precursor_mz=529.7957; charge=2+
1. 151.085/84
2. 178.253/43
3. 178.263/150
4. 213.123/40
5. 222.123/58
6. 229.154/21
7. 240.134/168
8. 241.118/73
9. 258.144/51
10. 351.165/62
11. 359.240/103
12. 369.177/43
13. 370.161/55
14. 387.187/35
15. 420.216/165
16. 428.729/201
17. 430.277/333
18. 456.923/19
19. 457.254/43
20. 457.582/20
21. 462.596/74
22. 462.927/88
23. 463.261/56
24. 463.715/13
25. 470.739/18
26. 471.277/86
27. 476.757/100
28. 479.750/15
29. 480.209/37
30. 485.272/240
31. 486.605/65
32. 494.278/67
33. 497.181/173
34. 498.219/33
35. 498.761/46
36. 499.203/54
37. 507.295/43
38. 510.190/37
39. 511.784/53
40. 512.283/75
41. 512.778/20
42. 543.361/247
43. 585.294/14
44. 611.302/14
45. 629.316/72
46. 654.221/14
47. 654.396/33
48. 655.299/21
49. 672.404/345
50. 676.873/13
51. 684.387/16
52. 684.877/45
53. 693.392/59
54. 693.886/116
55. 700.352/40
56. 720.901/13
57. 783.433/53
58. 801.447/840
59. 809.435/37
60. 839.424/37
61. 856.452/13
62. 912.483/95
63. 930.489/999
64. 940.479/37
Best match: KEEEIARIA
Estimated probability: 99%
Mass error: +0.1 ppm | Matched intensity: 70% | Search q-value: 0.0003 | Protein match: Transcription elongation factor A protein 2 (TCEA2, Q15560) | Protein positions: 4-12 | Measured neutral mass: 1057.577 Da | Stretches of unproven order: none
Labelled peaks: b2-H2O at 240.134; b2-NH3 at 241.118; b2 at 258.144; y3 at 359.240; b3-H2O at 369.177; b3-NH3 at 370.161; b3 at 387.187; b7-NH3 2+ at 420.216; b7 2+ at 428.729; y4 at 430.277; b8-NH3 2+ at 476.757; b8 2+ at 485.272; b4-H2O at 498.219; b4-NH3 at 499.203; y5 at 543.361; b5-H2O at 611.302; b5 at 629.316; y6-H2O at 654.396; y6 at 672.404; b6 at 700.352; y7-H2O at 783.433; y7 at 801.447; b7-NH3 at 839.424; b7 at 856.452; y8-H2O at 912.483; y8 at 930.489

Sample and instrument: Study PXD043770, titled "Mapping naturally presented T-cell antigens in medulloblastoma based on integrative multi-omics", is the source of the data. Material from Homo sapiens was analysed. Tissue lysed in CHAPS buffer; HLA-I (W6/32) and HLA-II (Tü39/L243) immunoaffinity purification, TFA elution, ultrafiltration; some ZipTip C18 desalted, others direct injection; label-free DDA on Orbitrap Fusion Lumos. Sample details: material: brain tumor tissue; clinical group: medulloblastoma; extract: HLA class I immunoprecipitation (W6/32). No protease was added before measurement. Fragmentation by CID; spectra measured on Orbitrap Fusion Lumos.